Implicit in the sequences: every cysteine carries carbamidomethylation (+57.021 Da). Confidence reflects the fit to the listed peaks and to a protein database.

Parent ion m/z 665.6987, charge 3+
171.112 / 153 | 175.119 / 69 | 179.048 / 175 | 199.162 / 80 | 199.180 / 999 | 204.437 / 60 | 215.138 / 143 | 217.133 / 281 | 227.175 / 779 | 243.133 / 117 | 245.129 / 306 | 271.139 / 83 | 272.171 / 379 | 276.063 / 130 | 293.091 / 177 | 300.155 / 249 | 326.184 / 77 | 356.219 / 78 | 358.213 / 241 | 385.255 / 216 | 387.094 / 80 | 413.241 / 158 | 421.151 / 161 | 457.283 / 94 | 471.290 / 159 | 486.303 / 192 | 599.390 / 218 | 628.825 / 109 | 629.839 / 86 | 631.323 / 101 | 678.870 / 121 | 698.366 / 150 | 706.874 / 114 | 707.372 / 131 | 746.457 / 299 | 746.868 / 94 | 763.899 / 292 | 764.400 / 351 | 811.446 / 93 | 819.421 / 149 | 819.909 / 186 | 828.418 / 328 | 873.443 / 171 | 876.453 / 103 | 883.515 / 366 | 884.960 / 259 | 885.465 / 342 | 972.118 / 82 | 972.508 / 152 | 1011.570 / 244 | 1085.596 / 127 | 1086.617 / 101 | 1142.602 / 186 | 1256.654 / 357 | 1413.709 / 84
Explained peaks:
m/z 175.119: y1
m/z 272.171: y2
m/z 385.255: y3
m/z 486.303: y4
m/z 599.390: y5
m/z 746.457: y6
m/z 883.515: y7
m/z 1011.570: y8
m/z 1142.602: y9
m/z 1256.654: y10
m/z 628.825: y10 2+
m/z 706.874: y12 2+
m/z 763.899: y13 2+
m/z 828.418: y14 2+
m/z 884.960: y15 2+
m/z 227.175: b2
m/z 698.366: y12-NH3 2+
m/z 819.909: y14-NH3 2+
m/z 876.453: y15-NH3 2+
m/z 199.180: a2
m/z 215.138: internal LT
m/z 243.133: internal IE
m/z 271.139: internal NGV
m/z 356.219: internal LIE
m/z 707.372: y12 2+ isotope
m/z 764.400: y13 2+ isotope
m/z 885.465: y15 2+ isotope
Best match: LLIENGVNMQHFLTIPR (prob. 99%)
Chemical formula: C90H147N25O24S; Precursor error: -1.4 ppm; Bonds covered: 14 of 16; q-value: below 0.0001; Protein match: Transient receptor potential cation channel subfamily M member 1 (TRPM1, Q7Z4N2); Measured neutral mass: 1994.074 Da; Residues the ladder does not order: G6-V7

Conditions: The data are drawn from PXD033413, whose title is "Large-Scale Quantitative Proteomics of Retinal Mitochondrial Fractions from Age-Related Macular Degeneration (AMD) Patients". The sample is from Homo sapiens. Sample details: material: retinal pigment epithelium, organelle-enriched fraction; clinical group: early AMD (Minnesota Grading System stage 2). Proteolytic enzyme: trypsin. The instrument used was Orbitrap Fusion Lumos.